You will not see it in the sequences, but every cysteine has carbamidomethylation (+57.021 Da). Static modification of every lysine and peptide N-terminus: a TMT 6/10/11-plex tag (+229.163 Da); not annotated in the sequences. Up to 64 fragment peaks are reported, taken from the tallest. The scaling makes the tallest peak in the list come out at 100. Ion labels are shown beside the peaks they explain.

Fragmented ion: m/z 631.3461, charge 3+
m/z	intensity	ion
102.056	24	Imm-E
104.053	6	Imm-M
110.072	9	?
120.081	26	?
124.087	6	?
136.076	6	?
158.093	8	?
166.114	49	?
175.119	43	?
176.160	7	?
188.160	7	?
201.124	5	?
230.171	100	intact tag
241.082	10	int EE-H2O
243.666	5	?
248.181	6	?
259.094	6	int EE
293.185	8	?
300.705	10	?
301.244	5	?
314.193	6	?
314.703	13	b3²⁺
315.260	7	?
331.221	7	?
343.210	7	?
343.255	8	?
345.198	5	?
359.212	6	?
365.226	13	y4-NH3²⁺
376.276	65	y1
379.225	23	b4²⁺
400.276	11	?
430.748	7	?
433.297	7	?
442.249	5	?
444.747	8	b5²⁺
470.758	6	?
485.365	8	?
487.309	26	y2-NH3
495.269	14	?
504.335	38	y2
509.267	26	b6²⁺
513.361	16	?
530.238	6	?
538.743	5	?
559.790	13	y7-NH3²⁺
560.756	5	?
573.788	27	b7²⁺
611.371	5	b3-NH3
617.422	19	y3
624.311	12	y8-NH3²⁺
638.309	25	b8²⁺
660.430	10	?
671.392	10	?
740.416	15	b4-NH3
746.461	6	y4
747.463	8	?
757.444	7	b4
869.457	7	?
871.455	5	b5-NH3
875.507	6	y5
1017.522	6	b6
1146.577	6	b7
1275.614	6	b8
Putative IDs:
1) RIEEMEEELQK | 0.99
Modifications: only the fixed ones
Calculated monoisotopic mass: 1891.0127 Da
Error: +2.0 ppm
Intensity explained: 58%
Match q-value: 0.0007
Species: Mus musculus
Precursor neutral mass: 1891.016 Da

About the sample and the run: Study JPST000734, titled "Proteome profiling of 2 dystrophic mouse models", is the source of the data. The specimen is from Mus musculus. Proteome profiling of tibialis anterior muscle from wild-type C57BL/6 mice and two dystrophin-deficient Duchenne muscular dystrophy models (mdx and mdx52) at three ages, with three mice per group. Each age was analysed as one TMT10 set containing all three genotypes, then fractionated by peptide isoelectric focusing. The sample: strain: C57BL/6 background; material: tibialis anterior muscle; health: mixed: healthy and Duchenne muscular dystrophy models; multiplexed genotypes: wild type, mdx, mdx52 (3 mice each); fraction: IEF fraction 41. Digested with trypsin. Precursors were fragmented using HCD; instrument: Q Exactive.